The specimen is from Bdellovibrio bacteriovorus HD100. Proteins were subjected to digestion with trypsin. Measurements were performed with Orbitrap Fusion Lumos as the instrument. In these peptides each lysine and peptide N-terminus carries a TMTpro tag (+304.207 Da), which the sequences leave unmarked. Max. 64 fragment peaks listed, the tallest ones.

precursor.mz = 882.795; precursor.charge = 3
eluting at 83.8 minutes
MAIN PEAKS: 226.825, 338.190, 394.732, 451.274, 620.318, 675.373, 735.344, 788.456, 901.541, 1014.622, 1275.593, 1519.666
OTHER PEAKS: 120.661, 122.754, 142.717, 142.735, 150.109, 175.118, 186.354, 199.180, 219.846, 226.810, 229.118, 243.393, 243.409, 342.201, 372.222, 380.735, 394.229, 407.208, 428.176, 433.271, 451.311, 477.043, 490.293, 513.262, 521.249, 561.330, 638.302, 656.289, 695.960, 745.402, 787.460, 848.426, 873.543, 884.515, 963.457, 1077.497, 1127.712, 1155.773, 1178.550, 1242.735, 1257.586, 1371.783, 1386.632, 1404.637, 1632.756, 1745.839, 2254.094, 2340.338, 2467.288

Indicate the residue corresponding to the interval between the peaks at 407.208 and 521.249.
Peak-to-peak difference 114.041; matches asparagine (N), residue mass 114.043.

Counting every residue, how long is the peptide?
A total of 21 residues.

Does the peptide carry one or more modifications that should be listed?
No reportable modification.

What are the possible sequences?
QGANLLLLDEPTNDLDVNTMR, 99%

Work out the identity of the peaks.
175.118: y1+
229.118: LD internal
342.201: LLD internal
407.208: y3+
428.176: PTND internal
433.271: b1+
490.293: b2+
521.249: y4+
561.330: b3+
620.318: y5+
638.302: y11++
656.289: PTNDLD internal
675.373: b4+
735.344: y6+
788.456: b5+
848.426: y7+
873.543: a6+
884.515: b6-NH3+
901.541: b6+
963.457: y8+
1014.622: b7+
1077.497: y9+
1127.712: b8+
1178.550: y10+
1242.735: b9+
1257.586: y11-H2O+
1275.593: y11+
1371.783: b10+
1386.632: y12-H2O+
1404.637: y12+
1519.666: y13+
1632.756: y14+
1745.839: y15+

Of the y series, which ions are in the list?
y1, y3, y4, y5, y6, y7, y8, y9, y10, y11, y12, y13, y14 and y15.

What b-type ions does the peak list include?
b1, b2, b3, b4, b5, b6, b7, b8, b9 and b10.

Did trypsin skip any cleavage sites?
No.